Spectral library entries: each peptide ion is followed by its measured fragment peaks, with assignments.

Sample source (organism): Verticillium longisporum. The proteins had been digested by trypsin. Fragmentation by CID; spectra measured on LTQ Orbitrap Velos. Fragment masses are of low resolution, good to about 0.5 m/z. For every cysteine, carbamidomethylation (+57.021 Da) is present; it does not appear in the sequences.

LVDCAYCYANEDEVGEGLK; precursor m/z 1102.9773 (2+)
• 395.32 (6)
• 446.33 (6) <y4>
• 503.42 (59) <y5>
• 504.43 (9) <y5 iso1>
• 559.32 (9) <b5>
• 602.38 (28) <y6>
• 722.34 (23) <b6>
• 731.45 (19) <y7>
• 846.40 (52) <y8>
• 847.58 (10) <y8 iso1>
• 882.24 (26) <b7>
• 883.39 (7) <b7 iso1>
• 904.15 (6)
• 930.03 (10)
• 939.47 (13) <y16++>
• 946.22 (5)
• 957.60 (9)
• 975.39 (39) <y9>
• 976.50 (6) <y9 iso1>
• 987.74 (7)
• 988.50 (9)
• 989.62 (6)
• 997.11 (29) <y17++>
• 1017.01 (6)
• 1045.29 (40) <b8>
• 1046.38 (12) <b8 iso1>
• 1071.21 (6)
• 1072.33 (9) <y10-NH3>
• 1084.85 (19)
• 1085.75 (16)
• 1089.42 (100) <y10>
• 1090.43 (22) <y10 iso1>
• 1142.53 (6) <y11-H2O>
• 1160.56 (81) <y11>
• 1161.60 (19) <y11 iso1>
• 1213.11 (9)
• 1230.38 (18) <b10>
• 1305.66 (7) <y12-H2O>
• 1323.53 (86) <y12>
• 1324.67 (23) <y12 iso1>
• 1342.33 (9) <b11-NH3>
• 1359.34 (30) <b11>
• 1360.37 (13) <b11 iso1>
• 1465.88 (6)
• 1466.51 (9) <y13-NH3>
• 1474.47 (9) <b12>
• 1475.41 (7) <b12 iso1>
• 1483.63 (99) <y13>
• 1484.59 (34) <y13 iso1>
• 1585.42 (5) <b13-H2O>
• 1586.41 (12) <b13-NH3>
• 1603.41 (22) <b13>
• 1604.46 (8) <b13 iso1>
• 1646.73 (56) <y14>
• 1647.70 (20) <y14 iso1>
• 1684.38 (9)
• 1685.47 (20) <b14-NH3>
• 1702.52 (44) <b14>
• 1703.66 (19) <b14 iso1>
• 1717.49 (8) <y15>
• 1718.29 (8)
• 1871.67 (7) <b16-NH3>
• 1888.66 (14) <b16>
• 1889.56 (13) <b16 iso1>
Match probability: 0.99

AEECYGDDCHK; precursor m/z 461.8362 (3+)
• 155.10 (2)
• 173.09 (6) <a2>
• 201.13 (8) <b2>
• 280.10 (2)
• 366.34 (2)
• 432.40 (2)
• 444.08 (3) <y3>
• 444.91 (1)
• 447.76 (2) <y7++>
• 450.19 (13)
• 452.08 (3)
• 452.97 (2)
• 519.11 (2)
• 527.96 (12) <y8++>
• 559.29 (1) <y4>
• 583.48 (51) <y9-H2O++>
• 592.47 (100) <y9++>
• 647.96 (8) <y10-H2O++>
• 656.73 (10) <y10++>
• 657.42 (3)
• 731.40 (1) <y6>
• 894.39 (1) <y7>
Match probability: 0.99